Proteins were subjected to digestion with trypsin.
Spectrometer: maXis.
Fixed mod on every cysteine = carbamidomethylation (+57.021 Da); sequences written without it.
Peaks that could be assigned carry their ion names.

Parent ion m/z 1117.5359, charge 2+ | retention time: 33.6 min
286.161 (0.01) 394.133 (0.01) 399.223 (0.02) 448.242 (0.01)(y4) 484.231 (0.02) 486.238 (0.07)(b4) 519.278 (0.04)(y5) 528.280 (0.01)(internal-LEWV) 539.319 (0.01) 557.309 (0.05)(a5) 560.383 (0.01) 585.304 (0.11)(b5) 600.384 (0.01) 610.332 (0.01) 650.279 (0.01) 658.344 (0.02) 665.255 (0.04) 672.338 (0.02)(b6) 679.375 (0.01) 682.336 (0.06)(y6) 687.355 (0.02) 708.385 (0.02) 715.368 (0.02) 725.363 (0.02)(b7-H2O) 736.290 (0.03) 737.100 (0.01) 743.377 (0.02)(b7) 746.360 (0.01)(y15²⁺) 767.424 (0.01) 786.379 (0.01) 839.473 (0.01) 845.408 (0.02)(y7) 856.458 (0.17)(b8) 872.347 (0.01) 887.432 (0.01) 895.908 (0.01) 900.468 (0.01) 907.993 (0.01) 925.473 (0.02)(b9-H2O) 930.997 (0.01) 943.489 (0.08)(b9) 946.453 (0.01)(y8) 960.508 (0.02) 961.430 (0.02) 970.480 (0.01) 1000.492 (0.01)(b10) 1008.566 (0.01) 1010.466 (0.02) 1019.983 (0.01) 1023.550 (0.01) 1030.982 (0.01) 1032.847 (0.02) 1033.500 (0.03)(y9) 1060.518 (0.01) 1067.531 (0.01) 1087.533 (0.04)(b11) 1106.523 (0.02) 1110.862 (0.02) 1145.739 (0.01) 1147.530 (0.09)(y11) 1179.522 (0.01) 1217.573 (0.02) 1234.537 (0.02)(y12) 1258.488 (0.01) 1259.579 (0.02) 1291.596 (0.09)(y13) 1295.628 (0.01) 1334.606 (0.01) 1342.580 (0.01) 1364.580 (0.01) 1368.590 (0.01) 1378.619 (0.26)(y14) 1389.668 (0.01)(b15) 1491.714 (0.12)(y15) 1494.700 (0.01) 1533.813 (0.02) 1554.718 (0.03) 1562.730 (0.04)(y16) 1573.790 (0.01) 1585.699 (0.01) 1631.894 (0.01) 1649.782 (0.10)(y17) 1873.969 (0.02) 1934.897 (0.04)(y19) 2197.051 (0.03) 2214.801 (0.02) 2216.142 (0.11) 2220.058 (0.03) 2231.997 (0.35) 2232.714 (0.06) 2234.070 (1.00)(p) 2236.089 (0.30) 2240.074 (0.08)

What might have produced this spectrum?
GLEWVSAISGSGGSTYYADSVK
Posterior probability: 99%

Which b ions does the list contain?
b4, b5, b6, b7, b8, b9, b10, b11 and b15.

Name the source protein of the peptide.
Immunoglobulin heavy variable 3-23 (IGHV3-23, P01764), residues 63 to 84.

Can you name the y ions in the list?
y4, y5, y6, y7, y8, y9, y11, y12, y13, y14, y15, y16, y17 and y19.

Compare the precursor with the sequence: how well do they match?
Theoretical m/z 1117.5342; mass error +1.5 ppm.